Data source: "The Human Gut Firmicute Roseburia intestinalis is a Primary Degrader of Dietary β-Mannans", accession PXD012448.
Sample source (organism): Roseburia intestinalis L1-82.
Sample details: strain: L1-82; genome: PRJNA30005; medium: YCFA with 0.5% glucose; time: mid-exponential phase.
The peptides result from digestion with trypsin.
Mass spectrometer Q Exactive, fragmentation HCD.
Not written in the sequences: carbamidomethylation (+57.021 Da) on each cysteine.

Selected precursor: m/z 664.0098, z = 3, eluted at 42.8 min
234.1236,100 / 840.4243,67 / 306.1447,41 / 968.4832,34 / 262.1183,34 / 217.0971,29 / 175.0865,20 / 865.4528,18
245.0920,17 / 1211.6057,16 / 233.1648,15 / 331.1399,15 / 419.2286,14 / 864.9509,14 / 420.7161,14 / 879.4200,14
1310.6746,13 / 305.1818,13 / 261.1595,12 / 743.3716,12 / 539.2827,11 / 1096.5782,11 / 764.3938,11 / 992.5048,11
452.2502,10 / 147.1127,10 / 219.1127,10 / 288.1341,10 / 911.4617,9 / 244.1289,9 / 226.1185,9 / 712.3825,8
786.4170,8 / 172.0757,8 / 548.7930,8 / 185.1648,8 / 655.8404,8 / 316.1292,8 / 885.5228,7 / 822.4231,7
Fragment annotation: {"y1": 147.1127, "AF internal": 219.1127, "GAP internal": 226.1185, "FI-CO internal": 233.1648, "a2": 234.1236, "DK internal": 244.1289, "b2-NH3": 245.0920, "FI internal": 261.1595, "b2": 262.1183, "FSA-H2O internal": 288.1341, "y3": 305.1818, "FSA internal": 306.1447, "b3-H2O": 331.1399, "SAFI internal": 419.2286, "y8(2+)": 420.7161, "y4": 452.2502, "y5": 539.2827, "y11(2+)": 548.7930, "y13(2+)": 655.8404, "y14(2+)": 712.3825, "y7": 743.3716, "y8": 840.4243, "y17(2+)": 864.9509, "y17(2+) M+1": 865.4528, "y9": 911.4617, "y10": 968.4832, "y11": 1096.5782, "y12": 1211.6057, "y13": 1310.6746}
Possible peptides:
1) NFSAFIVDKGAPGFSFGTK, 99%
Formula: C94H136N22O26 | Calculated mass: 1988.9996 Da | Mass error: +4.0 ppm | Bonds covered: 13 of 18 | Protein: Acyl-CoA dehydrogenase, C-terminal domain protein (bcd, C7G575) | Residues: 185-203 | Species: Roseburia intestinalis